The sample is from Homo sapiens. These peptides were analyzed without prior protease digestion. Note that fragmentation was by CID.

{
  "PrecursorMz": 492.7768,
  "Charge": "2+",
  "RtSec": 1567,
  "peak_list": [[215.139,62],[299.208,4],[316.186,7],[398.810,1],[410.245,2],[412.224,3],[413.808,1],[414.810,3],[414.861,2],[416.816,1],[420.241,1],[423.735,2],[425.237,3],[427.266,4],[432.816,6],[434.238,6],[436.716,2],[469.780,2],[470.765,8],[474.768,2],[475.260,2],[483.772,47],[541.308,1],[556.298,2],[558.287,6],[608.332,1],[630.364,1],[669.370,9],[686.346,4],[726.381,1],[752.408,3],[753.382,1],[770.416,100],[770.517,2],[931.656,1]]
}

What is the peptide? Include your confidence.
KAVQGGGATPV - 99%

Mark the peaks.
y2 215.139
b3 299.208
y3 316.186
b10-H2O++ 425.237
b4 427.266
b10++ 434.238
prec-H2O++ 483.772
b6 541.308
y7 558.287
b8 669.370
y8 686.346
b9-H2O 752.408
b9-NH3 753.382
b9 770.416

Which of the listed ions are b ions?
b3, b4, b6, b8, b9 and b10.

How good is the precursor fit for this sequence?
The m/z should be 492.7773 in theory, so the error is -1.0 ppm.